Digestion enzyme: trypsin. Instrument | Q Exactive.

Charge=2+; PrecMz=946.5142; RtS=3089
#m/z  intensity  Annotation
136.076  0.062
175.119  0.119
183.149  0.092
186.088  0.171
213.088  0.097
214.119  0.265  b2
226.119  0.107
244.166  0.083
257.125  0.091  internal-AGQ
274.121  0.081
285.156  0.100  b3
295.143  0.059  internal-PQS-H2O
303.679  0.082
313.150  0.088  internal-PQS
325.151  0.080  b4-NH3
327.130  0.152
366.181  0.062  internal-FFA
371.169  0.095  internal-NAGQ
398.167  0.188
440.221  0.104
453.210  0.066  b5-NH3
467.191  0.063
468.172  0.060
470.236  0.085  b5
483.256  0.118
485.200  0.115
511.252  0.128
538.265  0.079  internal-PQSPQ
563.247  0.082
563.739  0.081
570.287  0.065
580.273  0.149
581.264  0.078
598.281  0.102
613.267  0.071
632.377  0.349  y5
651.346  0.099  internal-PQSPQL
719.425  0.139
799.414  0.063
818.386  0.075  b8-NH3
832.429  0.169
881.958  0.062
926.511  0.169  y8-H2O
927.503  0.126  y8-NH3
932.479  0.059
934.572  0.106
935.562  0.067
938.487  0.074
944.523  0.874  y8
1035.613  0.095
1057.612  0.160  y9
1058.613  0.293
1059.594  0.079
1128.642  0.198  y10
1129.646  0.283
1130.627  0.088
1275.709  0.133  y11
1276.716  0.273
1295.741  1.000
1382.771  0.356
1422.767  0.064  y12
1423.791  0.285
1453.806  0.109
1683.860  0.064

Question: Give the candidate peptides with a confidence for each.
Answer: VNAGQFFALPQSPQLFK
Posterior probability: 99%
Probably co-isolated: LPDNASPYTSTIVFLVR, charge 2, m/z 947.02; its peaks: 175.119 y1; 511.252 b5; 598.281 b6; 934.572 y8; 1295.741 y11; 1382.771 y12; 1453.806 y13